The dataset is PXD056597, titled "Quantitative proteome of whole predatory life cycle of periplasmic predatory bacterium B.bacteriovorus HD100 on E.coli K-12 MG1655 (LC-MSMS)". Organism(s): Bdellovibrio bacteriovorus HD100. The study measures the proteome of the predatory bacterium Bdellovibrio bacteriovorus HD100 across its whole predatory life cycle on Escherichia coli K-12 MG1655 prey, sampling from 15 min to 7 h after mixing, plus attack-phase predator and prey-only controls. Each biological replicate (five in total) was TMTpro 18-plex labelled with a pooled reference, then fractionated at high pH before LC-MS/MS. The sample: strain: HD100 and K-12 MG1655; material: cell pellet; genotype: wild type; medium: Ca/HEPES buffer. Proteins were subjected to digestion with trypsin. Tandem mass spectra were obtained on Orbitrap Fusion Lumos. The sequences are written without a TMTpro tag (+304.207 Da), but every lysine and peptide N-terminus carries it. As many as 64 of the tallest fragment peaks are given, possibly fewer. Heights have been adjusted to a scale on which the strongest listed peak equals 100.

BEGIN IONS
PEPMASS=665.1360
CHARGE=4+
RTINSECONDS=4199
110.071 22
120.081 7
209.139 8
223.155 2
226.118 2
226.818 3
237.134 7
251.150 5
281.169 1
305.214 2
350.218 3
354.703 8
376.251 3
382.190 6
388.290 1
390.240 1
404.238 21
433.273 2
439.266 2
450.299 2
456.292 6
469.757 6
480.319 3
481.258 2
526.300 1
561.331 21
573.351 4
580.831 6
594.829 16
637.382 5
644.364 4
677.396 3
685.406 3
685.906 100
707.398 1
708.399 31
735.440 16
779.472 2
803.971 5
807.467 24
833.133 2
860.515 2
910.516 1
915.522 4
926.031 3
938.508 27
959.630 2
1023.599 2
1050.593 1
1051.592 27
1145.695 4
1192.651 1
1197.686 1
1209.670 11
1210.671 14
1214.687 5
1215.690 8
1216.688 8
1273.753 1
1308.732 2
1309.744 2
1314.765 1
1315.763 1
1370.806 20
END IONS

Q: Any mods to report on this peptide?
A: No, nothing to report.

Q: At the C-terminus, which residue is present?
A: Arginine, R.

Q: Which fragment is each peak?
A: y4 at 456.292, y6 +AK at 959.630, y6^2 at 480.319, y8 +GE at 1145.695, y8^2 at 573.351, y9 +Q at 1273.753, y9^2 at 637.382, y10 +P at 1370.806, y10^2 at 685.906, y11^2 +V at 735.440, y12^2 +H at 803.971, y13^2 +L at 860.515, y14^2 +M at 926.031, b1 +A at 376.251, b2 +G at 433.273, b3 +Q at 561.331, b4 +F at 708.399, b5 +V at 807.467, b6 +M at 938.508, b7 +L at 1051.592, b8^2 +H at 594.829, b9^2 +V at 644.364, y4-NH3 at 439.266, y10-NH3^2 at 677.396, a5 at 779.472, a6 at 910.516, a7 at 1023.599, int. HV-CO at 209.139, int. LH-CO at 223.155, int. PQ at 226.118, int. HV at 237.134, int. LH at 251.150, int. LHV at 350.218, int. MLH at 382.190, int. VMLH at 481.258, int. PQGEAK at 915.522, immonium H at 110.071, immonium F at 120.081, cleaved tag at 305.214

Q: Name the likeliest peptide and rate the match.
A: AGQFVMLHVPQGEAKPALR
Estimated confidence: 0.99

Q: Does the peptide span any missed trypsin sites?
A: Missed cleavages: none.

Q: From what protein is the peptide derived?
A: Phenol 2-monooxygenase (Bd2437, Q6MKF7), residues 39 to 57.

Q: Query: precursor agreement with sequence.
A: Theoretical m/z = 665.1356, thus error = +0.6 ppm.